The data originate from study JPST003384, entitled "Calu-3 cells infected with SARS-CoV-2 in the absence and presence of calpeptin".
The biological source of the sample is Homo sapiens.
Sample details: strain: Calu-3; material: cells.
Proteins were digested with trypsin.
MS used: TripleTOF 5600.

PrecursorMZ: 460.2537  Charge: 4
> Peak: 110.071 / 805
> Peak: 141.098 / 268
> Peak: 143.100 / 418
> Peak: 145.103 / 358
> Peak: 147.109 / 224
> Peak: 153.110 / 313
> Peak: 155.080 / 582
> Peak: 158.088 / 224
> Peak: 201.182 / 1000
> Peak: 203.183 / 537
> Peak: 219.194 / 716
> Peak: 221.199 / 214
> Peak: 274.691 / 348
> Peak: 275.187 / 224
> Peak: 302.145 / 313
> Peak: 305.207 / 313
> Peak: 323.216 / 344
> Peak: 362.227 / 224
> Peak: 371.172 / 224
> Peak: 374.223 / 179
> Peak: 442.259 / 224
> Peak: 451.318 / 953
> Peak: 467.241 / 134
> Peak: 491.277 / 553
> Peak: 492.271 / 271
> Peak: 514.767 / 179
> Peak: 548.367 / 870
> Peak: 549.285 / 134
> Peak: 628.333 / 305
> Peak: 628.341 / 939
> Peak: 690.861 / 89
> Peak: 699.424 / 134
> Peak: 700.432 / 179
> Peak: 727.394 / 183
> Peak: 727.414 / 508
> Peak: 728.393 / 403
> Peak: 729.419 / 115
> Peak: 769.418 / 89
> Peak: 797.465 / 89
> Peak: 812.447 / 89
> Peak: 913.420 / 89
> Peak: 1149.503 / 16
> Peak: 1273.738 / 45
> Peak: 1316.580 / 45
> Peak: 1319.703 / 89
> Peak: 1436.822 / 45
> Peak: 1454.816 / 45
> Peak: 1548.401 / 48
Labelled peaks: {"110.071": "H immonium", "274.691": "y2^2", "362.227": "b1", "451.318": "y1", "491.277": "b2", "514.767": "b7^2", "548.367": "y2", "628.333": "b3", "727.414": "b4"}
Top hit: [iTRAQ8plex]-GEHVPGFC[Methylthio]LPK[iTRAQ8plex] (confidence 99%)
Chemical formula: C69[13C]14H132N20[15N]2O20S2; Share of listed intensity explained: 32%; Backbone bonds with an ion: 7 of 10; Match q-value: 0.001; Source protein: Stalled ribosome sensor GCN1 (GCN1, Q92616); Order not fixed by the main ion series: P5-F7, C8-L9